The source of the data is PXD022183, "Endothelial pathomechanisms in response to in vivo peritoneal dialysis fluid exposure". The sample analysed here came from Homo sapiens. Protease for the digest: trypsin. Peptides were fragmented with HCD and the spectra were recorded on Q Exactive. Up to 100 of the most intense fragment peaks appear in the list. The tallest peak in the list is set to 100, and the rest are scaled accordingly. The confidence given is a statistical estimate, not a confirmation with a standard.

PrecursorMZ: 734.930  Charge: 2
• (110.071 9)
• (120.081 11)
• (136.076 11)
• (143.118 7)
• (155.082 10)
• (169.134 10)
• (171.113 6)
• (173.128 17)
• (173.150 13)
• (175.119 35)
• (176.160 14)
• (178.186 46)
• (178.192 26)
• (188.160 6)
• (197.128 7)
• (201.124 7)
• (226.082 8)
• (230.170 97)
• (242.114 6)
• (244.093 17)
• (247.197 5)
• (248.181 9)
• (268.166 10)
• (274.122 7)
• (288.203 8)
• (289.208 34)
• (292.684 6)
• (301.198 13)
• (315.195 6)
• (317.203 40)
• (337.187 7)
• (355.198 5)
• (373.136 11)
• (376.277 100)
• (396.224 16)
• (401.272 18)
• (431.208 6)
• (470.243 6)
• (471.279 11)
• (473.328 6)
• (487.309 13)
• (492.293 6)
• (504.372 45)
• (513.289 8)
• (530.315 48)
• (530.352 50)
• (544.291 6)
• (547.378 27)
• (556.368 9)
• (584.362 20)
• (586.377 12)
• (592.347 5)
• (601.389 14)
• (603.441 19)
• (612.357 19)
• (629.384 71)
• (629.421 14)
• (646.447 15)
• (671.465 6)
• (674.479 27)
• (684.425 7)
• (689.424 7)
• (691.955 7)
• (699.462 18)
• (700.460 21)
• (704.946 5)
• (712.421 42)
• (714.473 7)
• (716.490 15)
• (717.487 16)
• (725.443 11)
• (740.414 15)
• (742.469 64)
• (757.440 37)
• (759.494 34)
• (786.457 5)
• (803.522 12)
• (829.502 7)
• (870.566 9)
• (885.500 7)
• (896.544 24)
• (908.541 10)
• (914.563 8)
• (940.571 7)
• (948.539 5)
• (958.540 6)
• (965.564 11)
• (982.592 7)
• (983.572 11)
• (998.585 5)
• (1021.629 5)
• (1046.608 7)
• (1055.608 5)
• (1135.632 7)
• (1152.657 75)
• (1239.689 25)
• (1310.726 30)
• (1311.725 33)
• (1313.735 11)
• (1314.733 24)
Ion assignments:
  175.119 y1
  230.170 whole tag
  268.166 int. PGL
  288.203 y2
  289.208 a1
  317.203 b1
  396.224 int. PGLQ
  431.208 y3-NH3
  470.243 int. PVLC(+57.02)
  471.279 b3
  544.291 y4-NH3
  556.368 a4
  584.362 b4
  592.347 int. PGLQPV
  684.425 a5
  712.421 b5
  740.414 y6-NH3
  757.440 y6
  885.500 y7
  908.541 b7
  998.585 y8
  1021.629 b8
  1055.608 y9
  1135.632 y10-NH3
  1152.657 y10
Suggested sequence: (+229.16)-SPGLQPVLC(+57.02)LR, almost certain, 99%
Mods: a TMT 6/10/11-plex tag on the N-terminus and carbamidomethylation on C9 | Monoisotopic mass: 1467.8435 Da | Explained intensity: 29% | Bond coverage: 9 of 10 | Taxon: Homo sapiens | Order not fixed by the main ion series: P6-V7